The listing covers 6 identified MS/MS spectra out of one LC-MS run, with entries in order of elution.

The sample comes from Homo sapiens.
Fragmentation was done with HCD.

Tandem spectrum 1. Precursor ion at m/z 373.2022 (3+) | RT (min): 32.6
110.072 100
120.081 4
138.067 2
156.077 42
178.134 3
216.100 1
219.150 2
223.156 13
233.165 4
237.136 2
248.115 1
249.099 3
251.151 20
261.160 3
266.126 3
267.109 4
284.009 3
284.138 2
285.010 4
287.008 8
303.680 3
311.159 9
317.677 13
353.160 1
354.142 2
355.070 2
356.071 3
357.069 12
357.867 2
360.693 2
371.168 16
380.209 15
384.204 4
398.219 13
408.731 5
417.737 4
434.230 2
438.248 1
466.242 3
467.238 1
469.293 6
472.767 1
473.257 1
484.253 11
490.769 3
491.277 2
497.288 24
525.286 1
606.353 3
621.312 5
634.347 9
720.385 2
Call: HLFVHISQH (prob. 99%)
Molecular formula: C52H76N16O12 | Observed mass: 1116.585 Da | Stretches of unproven order: none
Ions assigned: H immonium (110.072), F immonium (120.081), y1-18 (138.067), y1 (156.077), int(SQ) (216.100), a2 (223.156), int(LF-28) (233.165), int(VH) (237.136), b2 (251.151), int(LF) (261.160), y2-18 (266.126), y2-17 (267.109), y2 (284.138), y5(2+) (311.159), b5(2+) (317.677), y3-18 (353.160), y3-17 (354.142), y6(2+) (360.693), y3 (371.168), b3-18 (380.209), int(FVH) (384.204), b3 (398.219), b7-18(2+) (408.731), b7(2+) (417.737), y7(2+) (434.230), y4-18 (466.242), a4 (469.293), y4 (484.253), y8(2+) (490.769), b4 (497.288), a5 (606.353), y5 (621.312), b5 (634.347), y6 (720.385)

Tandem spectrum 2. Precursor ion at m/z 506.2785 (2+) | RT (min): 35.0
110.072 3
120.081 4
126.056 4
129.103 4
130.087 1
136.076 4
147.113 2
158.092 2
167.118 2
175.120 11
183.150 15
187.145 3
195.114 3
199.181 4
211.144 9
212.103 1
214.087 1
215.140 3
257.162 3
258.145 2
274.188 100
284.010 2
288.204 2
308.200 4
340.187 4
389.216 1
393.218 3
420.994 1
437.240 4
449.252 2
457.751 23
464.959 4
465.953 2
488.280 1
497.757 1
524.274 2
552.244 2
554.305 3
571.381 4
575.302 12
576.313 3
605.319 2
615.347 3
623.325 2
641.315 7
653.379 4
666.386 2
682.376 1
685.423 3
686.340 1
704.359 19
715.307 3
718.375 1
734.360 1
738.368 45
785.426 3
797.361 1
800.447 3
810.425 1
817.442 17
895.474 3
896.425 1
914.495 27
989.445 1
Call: PPLESVDVR (prob. 99%)
Molecular formula: C44H74N12O15 | Observed mass: 1010.542 Da | Stretches of unproven order: none
Ions assigned: y1-17 (158.092), a2 (167.118), y1 (175.120), int(PL-28) (183.150), b2 (195.114), int(PL) (211.144), y2-17 (257.162), y2 (274.188), b3 (308.200), int(PLE) (340.187), y3 (389.216), b4 (437.240), y8(2+) (457.751), y4 (488.280), b5 (524.274), int(PLESVD) (641.315), y6 (704.359), b7 (738.368), y7 (817.442), y8 (914.495)

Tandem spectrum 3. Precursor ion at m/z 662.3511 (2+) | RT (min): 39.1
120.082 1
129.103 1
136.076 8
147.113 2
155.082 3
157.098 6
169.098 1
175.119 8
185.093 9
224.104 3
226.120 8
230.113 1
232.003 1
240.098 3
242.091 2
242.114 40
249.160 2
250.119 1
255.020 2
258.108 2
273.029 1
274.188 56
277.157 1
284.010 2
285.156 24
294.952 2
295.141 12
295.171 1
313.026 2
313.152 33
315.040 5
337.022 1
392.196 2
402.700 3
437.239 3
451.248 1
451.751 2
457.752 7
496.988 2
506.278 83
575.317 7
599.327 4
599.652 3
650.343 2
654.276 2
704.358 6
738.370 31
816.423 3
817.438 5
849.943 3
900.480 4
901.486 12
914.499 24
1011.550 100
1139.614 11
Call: SPGAPPLESVDVR (prob. 99%)
Molecular formula: C57H94N16O20 | Observed mass: 1322.688 Da | Stretches of unproven order: S1-P2, S9-D11
Ions assigned: int(PG) (155.082), a2 (157.098), int(AP) (169.098), y1 (175.119), b2 (185.093), b3-18 (224.104), int(PGA) (226.120), b3 (242.114), y2 (274.188), a4 (285.156), b4-18 (295.141), b4 (313.152), b5-18 (392.196), int(PPLE) (437.239), y8(2+) (457.752), y9(2+) (506.278), y5 (575.317), y6 (704.358), y7 (817.438), y8 (914.499), y9 (1011.550), y11 (1139.614)

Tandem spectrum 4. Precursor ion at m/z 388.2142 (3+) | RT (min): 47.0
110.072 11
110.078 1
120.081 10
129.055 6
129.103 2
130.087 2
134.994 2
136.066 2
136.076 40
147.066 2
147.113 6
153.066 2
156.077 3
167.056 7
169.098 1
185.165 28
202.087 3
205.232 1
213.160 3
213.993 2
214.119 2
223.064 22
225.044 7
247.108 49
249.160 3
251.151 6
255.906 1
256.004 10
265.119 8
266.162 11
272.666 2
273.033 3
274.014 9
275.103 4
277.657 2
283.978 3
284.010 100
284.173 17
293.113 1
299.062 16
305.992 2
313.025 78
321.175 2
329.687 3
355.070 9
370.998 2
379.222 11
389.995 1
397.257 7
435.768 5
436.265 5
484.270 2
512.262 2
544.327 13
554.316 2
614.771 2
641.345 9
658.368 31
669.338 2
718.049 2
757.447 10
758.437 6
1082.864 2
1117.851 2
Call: EYLVNFLHK (prob. 99%)
Molecular formula: C56H83N13O14 | Observed mass: 1161.621 Da | Stretches of unproven order: E1-Y2
Ions assigned: H immonium (110.072), F immonium (120.081), y1-18 (129.103), y1-17 (130.087), Y immonium (136.076), y1 (147.113), a2 (265.119), y2-18 (266.162), y4(2+) (272.666), b2-18 (275.103), y2 (284.173), b2 (293.113), y5-17(2+) (321.175), y5(2+) (329.687), y6(2+) (379.222), y3 (397.257), y7(2+) (435.768), int(NFLH) (512.262), y4 (544.327), y5-17 (641.345), y5 (658.368)

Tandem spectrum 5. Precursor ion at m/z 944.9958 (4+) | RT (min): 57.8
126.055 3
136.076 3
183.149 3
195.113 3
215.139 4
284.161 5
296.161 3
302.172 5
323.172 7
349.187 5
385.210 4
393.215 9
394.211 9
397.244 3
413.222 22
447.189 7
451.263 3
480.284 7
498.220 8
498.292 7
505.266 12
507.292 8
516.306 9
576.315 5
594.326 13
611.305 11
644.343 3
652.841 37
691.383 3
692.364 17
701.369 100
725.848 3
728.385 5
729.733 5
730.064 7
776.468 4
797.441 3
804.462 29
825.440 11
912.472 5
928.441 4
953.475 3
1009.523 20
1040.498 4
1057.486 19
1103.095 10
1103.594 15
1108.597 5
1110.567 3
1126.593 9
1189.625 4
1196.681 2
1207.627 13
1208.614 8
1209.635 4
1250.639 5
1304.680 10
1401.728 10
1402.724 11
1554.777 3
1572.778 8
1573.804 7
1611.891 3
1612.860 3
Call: TLSLTPPSTDLPGYEPPQALSPLPPPTPSPPAWQAR (prob. 90%)
Molecular formula: C174H266N42O52 | Observed mass: 3775.954 Da | Stretches of unproven order: T1-L2, L4-T5, P6-S8, T9-L11, P12-E15, P16-L23, P31-R36
Ions assigned: Y immonium (136.076), int(PP) (195.113), b2 (215.139), b3-18 (284.161), int(TPP) (296.161), b3 (302.172), int(PPQ) (323.172), int(PPPT) (393.215), int(PPQA) (394.211), b4-18 (397.244), y7(2+) (413.222), int(PGYE) (447.189), int(PPSTD) (498.220), b5-18 (498.292), y9(2+) (505.266), int(PPQAL) (507.292), b5 (516.306), int(PPQALS) (594.326), int(PPSTDL) (611.305), y12(2+) (652.841), y13-18(2+) (692.364), y13(2+) (701.369), y6 (728.385), b8 (797.441), y7 (825.440), y8 (912.472), y9 (1009.523), y21(2+) (1103.095), y21(2+) 13C (1103.594), b11-18 (1108.597), y10 (1110.567), b11 (1126.593), y11-18 (1189.625), y11 (1207.627), y12 (1304.680), y13 (1401.728), y13 13C (1402.724), b15-18 (1554.777), b15 (1572.778), y30-18(2+) (1573.804)

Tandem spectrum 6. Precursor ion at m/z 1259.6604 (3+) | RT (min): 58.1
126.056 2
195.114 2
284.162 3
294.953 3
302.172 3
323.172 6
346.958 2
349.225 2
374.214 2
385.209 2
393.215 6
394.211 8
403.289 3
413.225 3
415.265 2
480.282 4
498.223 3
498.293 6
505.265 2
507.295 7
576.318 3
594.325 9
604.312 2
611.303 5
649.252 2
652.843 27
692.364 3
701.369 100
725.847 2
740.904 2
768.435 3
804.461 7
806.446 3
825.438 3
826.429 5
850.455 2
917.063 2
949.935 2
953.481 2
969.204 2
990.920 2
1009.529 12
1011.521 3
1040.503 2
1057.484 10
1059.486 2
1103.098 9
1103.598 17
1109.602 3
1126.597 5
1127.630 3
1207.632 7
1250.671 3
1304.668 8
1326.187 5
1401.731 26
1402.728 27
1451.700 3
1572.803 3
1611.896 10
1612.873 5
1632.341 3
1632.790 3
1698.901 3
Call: TLSLTPPSTDLPGYEPPQALSPLPPPTPSPPAWQAR (prob. 90%)
Molecular formula: C174H266N42O52 | Observed mass: 3775.959 Da | Stretches of unproven order: T1-S3, L4-L11, P12-E15, P16-L20, P22-L23, P26-T27, P28-S29, P30-W33, Q34-R36
Ions assigned: int(PP) (195.114), b3-18 (284.162), b3 (302.172), int(PPQ) (323.172), y3 (374.214), int(PPPT) (393.215), int(PPQA) (394.211), y7(2+) (413.225), int(PPSTD) (498.223), b5-18 (498.293), y9(2+) (505.265), int(PPQAL) (507.295), int(PPQALS) (594.325), y11(2+) (604.312), int(PPSTDL) (611.303), y12(2+) (652.843), y13-18(2+) (692.364), y13(2+) (701.369), y15(2+) (806.446), y7 (825.438), y9 (1009.529), y21(2+) (1103.098), y21(2+) 13C (1103.598), b11 (1126.597), y11 (1207.632), y12 (1304.668), y25(2+) (1326.187), y13 (1401.731), y13 13C (1402.728), b15 (1572.803), y15 (1611.896), y16 (1698.901)